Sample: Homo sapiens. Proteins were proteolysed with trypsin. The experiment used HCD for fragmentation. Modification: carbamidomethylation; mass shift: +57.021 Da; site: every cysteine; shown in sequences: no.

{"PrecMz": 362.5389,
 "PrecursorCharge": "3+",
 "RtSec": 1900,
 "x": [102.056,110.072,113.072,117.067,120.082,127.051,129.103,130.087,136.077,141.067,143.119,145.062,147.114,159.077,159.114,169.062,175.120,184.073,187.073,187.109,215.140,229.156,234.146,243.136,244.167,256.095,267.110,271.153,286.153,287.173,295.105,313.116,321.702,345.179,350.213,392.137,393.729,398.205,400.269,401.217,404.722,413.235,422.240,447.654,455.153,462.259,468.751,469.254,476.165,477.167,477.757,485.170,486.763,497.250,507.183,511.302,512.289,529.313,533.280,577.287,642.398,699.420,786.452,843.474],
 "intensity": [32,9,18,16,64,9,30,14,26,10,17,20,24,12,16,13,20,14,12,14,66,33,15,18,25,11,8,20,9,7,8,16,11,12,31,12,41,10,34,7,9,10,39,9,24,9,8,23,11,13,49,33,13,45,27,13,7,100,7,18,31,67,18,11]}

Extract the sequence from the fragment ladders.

The neutral mass calculated from the precursor m/z 362.5389 and charge 3+ is 1084.595 Da.

y ladder, starting at 19.018 for water plus a proton, read from the C-terminus:
y1 147.114: +128.096 = K
y2 244.167: +97.053 = P
y3 400.269: +156.102 = R
y4 529.313: +129.044 = maybe E
y5 642.398: +113.085 = L/I
y6 699.420: +57.022 = G
y7 786.452: +87.032 = S
y8 843.474: +57.022 = G
From: last y ion; to: whole peptide (MH+); difference: 242.13 = a gap that fits E + L/I, or K + N (order open)

From these steps alone: [242.13 Da]GSGL[129.044 Da]RPK. Read L as L or I.

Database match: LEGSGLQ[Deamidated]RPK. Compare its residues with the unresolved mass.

LE weighs 242.127, for the gap of 242.13.
Q[Deamidated] weighs 129.043, for the gap of 129.044.
Whole peptide: calculated 1084.588 Da, measured 1084.595.

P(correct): 99%
Ions assigned: 102.056 E immonium, 117.067 internal GS-CO, 127.051 internal GS-H2O, 129.103 y1-H2O+, 130.087 y1-NH3+, 145.062 internal GS, 147.114 y1+, 159.077 internal EG-CO, 169.062 internal EG-H2O, 187.073 internal EG, 215.140 a2+, 243.136 b2+, 244.167 y2+, 286.153 internal Q[Deamidated]R, 321.702 y5++, 350.213 y6++, 393.729 y7++, 400.269 y3+, 413.235 y8-H2O++, 422.240 y8++, 477.757 y9-H2O++, 486.763 y9++, 511.302 y4-H2O+, 512.289 y4-NH3+, 529.313 y4+, 642.398 y5+, 699.420 y6+, 786.452 y7+, 843.474 y8+